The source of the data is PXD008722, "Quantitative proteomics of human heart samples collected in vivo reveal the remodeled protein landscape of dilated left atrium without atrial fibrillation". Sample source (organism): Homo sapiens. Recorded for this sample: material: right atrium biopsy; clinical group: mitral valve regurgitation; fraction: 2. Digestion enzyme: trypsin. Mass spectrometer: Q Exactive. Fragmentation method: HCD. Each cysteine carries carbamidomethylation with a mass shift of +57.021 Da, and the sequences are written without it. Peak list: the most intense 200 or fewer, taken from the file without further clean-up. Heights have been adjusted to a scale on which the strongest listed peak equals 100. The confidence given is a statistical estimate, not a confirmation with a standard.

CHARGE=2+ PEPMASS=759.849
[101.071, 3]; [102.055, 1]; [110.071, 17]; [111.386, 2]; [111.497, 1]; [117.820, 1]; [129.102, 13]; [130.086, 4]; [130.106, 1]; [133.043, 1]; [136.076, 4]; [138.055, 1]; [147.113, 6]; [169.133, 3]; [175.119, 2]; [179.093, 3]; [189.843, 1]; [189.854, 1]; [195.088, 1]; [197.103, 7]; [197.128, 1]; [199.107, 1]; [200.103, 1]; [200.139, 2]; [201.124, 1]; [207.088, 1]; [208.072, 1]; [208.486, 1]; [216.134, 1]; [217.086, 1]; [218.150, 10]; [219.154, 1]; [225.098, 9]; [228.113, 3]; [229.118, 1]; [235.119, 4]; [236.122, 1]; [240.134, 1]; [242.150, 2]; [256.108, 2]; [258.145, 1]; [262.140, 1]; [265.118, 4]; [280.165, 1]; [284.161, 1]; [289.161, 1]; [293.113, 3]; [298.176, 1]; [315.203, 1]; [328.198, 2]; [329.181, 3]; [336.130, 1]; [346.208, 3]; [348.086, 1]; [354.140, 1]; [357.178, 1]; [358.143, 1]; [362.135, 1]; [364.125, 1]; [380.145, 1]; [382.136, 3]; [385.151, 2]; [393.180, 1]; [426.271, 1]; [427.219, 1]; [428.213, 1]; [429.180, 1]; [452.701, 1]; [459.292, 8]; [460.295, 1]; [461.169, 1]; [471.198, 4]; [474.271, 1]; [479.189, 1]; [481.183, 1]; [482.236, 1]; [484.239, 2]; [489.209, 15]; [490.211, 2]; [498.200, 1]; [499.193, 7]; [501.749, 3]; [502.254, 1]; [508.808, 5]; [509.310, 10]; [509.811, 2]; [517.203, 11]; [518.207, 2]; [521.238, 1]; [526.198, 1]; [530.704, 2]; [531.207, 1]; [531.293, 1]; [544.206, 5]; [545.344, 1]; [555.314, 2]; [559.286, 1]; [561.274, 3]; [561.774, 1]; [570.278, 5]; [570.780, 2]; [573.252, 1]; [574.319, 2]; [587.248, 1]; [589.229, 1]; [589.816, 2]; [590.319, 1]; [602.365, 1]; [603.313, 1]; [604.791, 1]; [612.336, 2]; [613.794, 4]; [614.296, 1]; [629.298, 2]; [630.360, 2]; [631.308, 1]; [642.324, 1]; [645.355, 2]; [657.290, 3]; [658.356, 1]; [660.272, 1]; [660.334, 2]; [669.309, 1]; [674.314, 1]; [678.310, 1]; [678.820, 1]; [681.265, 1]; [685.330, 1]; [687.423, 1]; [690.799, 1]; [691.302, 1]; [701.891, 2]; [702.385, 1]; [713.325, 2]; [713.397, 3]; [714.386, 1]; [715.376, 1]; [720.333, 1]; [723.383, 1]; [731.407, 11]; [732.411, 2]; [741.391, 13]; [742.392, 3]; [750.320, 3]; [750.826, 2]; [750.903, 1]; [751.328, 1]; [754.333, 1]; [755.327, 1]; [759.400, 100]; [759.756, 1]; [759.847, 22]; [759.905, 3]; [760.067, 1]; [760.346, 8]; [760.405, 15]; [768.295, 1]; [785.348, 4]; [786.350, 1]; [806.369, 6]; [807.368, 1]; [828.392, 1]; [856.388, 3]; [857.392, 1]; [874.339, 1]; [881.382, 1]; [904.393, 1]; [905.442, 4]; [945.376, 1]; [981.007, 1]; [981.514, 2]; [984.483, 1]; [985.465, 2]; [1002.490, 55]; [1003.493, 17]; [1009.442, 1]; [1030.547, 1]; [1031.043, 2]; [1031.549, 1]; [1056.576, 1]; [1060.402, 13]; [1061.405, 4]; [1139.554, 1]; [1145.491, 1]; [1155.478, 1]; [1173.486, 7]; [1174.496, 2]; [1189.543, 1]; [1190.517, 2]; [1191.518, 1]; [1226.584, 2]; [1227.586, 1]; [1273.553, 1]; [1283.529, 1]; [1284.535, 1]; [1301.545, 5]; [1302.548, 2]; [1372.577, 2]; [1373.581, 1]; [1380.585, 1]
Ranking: not identified